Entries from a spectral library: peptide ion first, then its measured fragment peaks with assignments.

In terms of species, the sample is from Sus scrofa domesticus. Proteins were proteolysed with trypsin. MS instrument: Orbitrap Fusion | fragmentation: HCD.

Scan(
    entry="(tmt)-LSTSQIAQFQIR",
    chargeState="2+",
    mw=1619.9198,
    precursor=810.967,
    mz=[110.0710,120.0806,124.0868,136.0755,155.1257,158.0921,173.1491,173.4887,173.4984,175.1186,176.1593,188.1594,230.1566,230.1698,235.1189,246.1556,248.1804,271.1757,307.6707,315.2590,343.2542,365.2381,376.2755,387.2715,410.7293,424.7263,430.2859,442.2453,444.3014,446.2454,447.3124,470.7586,475.3446,489.2881,517.2824,587.3741,604.3847,614.3334,618.3654,728.4128,746.4252,752.3777,762.4243,796.4663,802.4535,814.5225,848.4437,859.5109,878.3747,930.5463,1003.5690,1058.6046,1090.6040,1091.6093,1141.5852,1192.6498,1233.5189,1278.6792,1391.7527,1462.7964,1463.7979,1464.7998,1465.8057,1466.8097],
    intensity=[13,15,6,10,4,8,4,22,19,47,5,8,4,100,4,4,55,4,10,15,19,10,27,6,9,11,7,5,5,13,5,6,5,8,48,5,5,7,4,5,17,5,5,4,4,5,5,9,4,9,5,7,5,5,5,5,6,15,4,5,5,8,10,12],
    annotation=["","F immonium","","","","y1-NH3","","","","y1","","","","tag ion","","","","y2-NH3","","a1","b1","","","","","","b2","","","","","","","","","","","","b4","b5-H2O","b5","","y6","","p-NH3++","","","b6","","b7","y8","b8","y9","y9 M+1","","","","y11","","","","","",""]
)
ID confidence: almost certain

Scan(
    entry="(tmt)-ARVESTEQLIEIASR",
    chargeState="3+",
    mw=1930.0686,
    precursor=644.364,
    mz=[101.0708,102.0549,110.0712,158.0922,173.4932,175.1187,229.1574,230.1699,243.1339,245.1241,248.1805,262.1508,306.1593,316.1613,329.2159,331.2180,333.1880,333.2156,343.2131,361.2104,372.7319,376.2756,423.2551,440.2819,446.2715,474.2947,487.7770,501.7745,510.2869,515.3381,530.3126,539.3497,551.8059,557.3041,565.8034,575.3144,589.2761,602.3704,608.3486,622.3453,638.3609,638.6920,668.3929,672.9002,678.8876,685.4802,688.3975,730.3917,743.4079,786.9332,801.4812,814.4556,871.5062,874.4528,879.9720,886.9783,887.4775,887.9764,888.4755,912.5145,929.5364,1002.5392,1130.5988,1132.7275],
    intensity=[9,12,13,17,36,54,10,84,12,17,21,9,32,13,11,10,15,14,18,52,10,28,12,9,44,39,27,43,18,11,36,10,31,11,100,53,26,9,12,63,11,22,13,18,18,14,60,44,38,10,34,9,12,16,10,9,22,29,38,10,13,18,16,10],
    annotation=["Q immonium","E immonium","","y1-NH3","","y1","b2++","tag ion","int IE","y2-NH3","","y2","","y3-NH3","","","y3","","b4++","","","","","b2-NH3","y4","","","b7++","","","","b3-NH3","","y5-H2O","b8++","y5","","","","b9++","p-H2O+++","p-NH3+++","b4-NH3","","b10++","","y6","","b11++","","y7","","","","","","","","","y8-NH3","y8","b7","b8",""]
)
ID confidence: almost certain

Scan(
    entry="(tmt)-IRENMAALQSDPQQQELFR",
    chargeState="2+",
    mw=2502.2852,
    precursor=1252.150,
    mz=[116.1687,120.0806,139.1249,139.1804,139.1868,158.0921,173.4884,173.4982,175.1183,226.1177,230.1693,240.0972,248.1803,305.1601,315.2587,322.1866,343.2531,354.1761,369.1399,418.2438,435.2703,457.3325,465.2083,482.2315,482.3280,499.3549,564.3140,594.2491,600.4030,611.2769,611.3707,628.3940,645.4222,692.3687,724.3625,725.4120,729.8805,742.4391,845.4821,856.4519,868.9343,873.4814,906.4667,916.5230,927.4910,970.4953,998.5261,1015.5494,1028.5150,1035.0155,1045.5388,1111.6096,1128.6376,1143.5415,1174.5896,1222.1278,1235.1169,1243.1527,1243.6337,1386.7687,1440.7310,1441.7284,1457.7476,1458.7502],
    intensity=[3,2,2,2,1,2,8,8,12,3,9,2,1,2,3,3,4,5,1,2,7,5,2,2,2,3,1,2,2,3,2,2,2,2,2,2,6,2,2,3,2,2,2,2,3,2,4,3,5,3,100,2,2,1,2,2,2,1,19,3,1,5,2,29],
    annotation=["","F immonium","","","","y1-NH3","","","y1","int PQ","tag ion","","","y2-NH3","a1","y2","b1","int PQQ","","y3-NH3","y3","","","int PQQQ","b2-NH3","b2","y4","","a3","int PQQQE","b3-NH3","b3","","y5","int PQQQEL","b4-NH3","b11++","b4","a5","b5-NH3","","b5","b14++","","b6-NH3","b15++","b7-NH3","b7","y8-NH3","b16++","y8","b8-NH3","b8","y9-NH3","","","","p-H2O++","p-NH3++","","b11-H2O","b11-NH3","","b11"]
)
ID confidence: almost certain

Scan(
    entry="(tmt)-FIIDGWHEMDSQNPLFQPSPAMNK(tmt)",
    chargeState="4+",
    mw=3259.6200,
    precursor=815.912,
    mz=[110.0708,120.0803,141.1017,169.0964,173.4875,173.4970,175.1071,183.1485,185.1641,211.1434,213.1587,230.1695,376.2749,395.2275,406.7726,433.2976,455.2130,490.3187,511.8408,549.7994,568.3613,568.8622,591.3323,611.4075,614.3202,621.3580,625.4036,643.2911,675.9279,679.8401,681.4128,689.4232,689.9253,692.3925,718.4315,720.3740,731.4541,733.0963,737.3546,739.4594,771.8644,775.4529,780.8724,789.4479,789.8851,812.5367,835.8935,844.9003,845.4008,867.4420,876.4803,879.9138,887.9242,893.4130,901.9203,915.8266,921.4987,933.5397,950.9495,959.1923,961.5323,973.5314,1285.5745,1398.6577],
    intensity=[7,13,4,4,6,13,7,8,7,5,4,21,13,9,14,4,4,17,8,6,5,51,5,7,19,14,28,14,9,5,6,6,100,6,11,6,4,5,21,43,6,4,7,22,6,8,9,10,12,4,4,5,4,8,29,4,26,5,4,6,8,26,11,4],
    annotation=["H immonium","F immonium","","","","","","","","","","tag ion","y1","y5++","","","","b2","","b7++","","","","","b8++","y3","","","","b9++","","","","y4","b4","","","","b10++","","b11-H2O++","b5","b11++","y5","","","b12-H2O++","b12++","b12++ M+1","","y6","","","b13-NH3++","b13++","","","a6","","","b6","y7","",""]
)
ID confidence: almost certain

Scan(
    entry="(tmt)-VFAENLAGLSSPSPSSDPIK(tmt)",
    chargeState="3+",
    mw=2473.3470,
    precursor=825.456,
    mz=[110.0708,120.0803,136.0752,157.0965,167.0808,173.4943,175.1181,183.1125,183.1487,185.0913,201.1223,230.1694,248.1799,254.1123,272.1234,273.2114,293.7097,329.2378,343.2528,345.1959,369.1403,376.2748,387.1501,390.1998,395.7180,417.2451,452.2596,458.2800,460.7376,473.3282,476.3066,486.7811,489.3589,510.2719,547.3433,586.4113,621.3430,628.3403,676.3851,692.3797,701.4386,717.3428,736.3690,762.4335,772.4171,788.4698,790.4277,792.9858,802.9445,806.4230,807.4151,830.4260,875.5087,903.5124,920.4658,922.4511,972.5543,974.5503,991.5383,1019.5323,1031.5701,1059.5858,1144.6554,1156.6396],
    intensity=[5,16,7,12,6,31,10,3,4,14,4,42,25,5,4,4,3,8,4,7,4,41,16,5,8,5,11,8,7,5,8,11,9,4,11,100,17,14,16,12,7,5,5,4,3,8,73,8,4,11,7,7,11,21,23,7,19,18,4,6,33,6,5,14],
    annotation=["","F immonium","","int SP-CO","int SP-H2O","","","int LS-H2O","","int SP","int LS","tag ion","","int SSP-H2O","int SSP","","y3++","b1","","","","y1","int PSSD","","","","","","","","b2","y7++","y2","","b3","y3","","","b4","","y4","","","a5","b5-H2O","y5","b5","","","","","","y6","b6","","","y7","b7","","","b8","y8","b9","y9"]
)
ID confidence: almost certain

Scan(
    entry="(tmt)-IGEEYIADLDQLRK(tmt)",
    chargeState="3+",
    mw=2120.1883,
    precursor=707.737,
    mz=[110.0711,120.0806,136.0754,173.1492,173.4907,175.1186,176.1593,187.0709,188.1593,229.1666,230.1698,248.1804,300.1549,301.2434,315.2591,316.1134,329.2383,343.2538,376.2753,378.7507,387.2633,400.2756,416.2608,442.3224,501.3191,515.3497,529.3178,581.3501,594.3485,616.3929,618.4022,619.4008,628.4333,630.3657,650.8920,658.3602,686.4095,732.4244,739.4663,756.4916,773.5186,793.4291,796.9459,808.4543,821.4232,844.5039,846.5129,871.5180,882.4717,889.9768,896.5276,934.5075,946.5187,974.0242,982.0375,982.5375,1001.6298,1005.5483,1116.6538,1120.5698,1170.6647,1187.6910,1300.7756,1348.6807],
    intensity=[4,5,15,5,12,7,5,8,5,4,100,6,4,5,20,8,11,20,29,5,53,6,5,10,76,14,16,13,4,5,4,5,11,8,5,37,11,11,6,7,12,9,6,6,44,6,6,7,16,26,4,15,9,6,17,36,10,6,7,34,4,13,4,11],
    annotation=["","","Y immonium","","","","","int GE","","","tag ion","","int IAD","","a1","int GEE","","b1","y1","y4-NH3++","y4++","b2","","","y6++","y2-NH3","b3","","y8++","","","","y3-NH3","a4","y9++","b4","","y10++","","y4-NH3","y4","a5","y11++","","b5","","","y5-NH3","","y13++","","b6","","","","","y6","b7","y7","b8","y8-NH3","y8","y9","b10"]
)
ID confidence: almost certain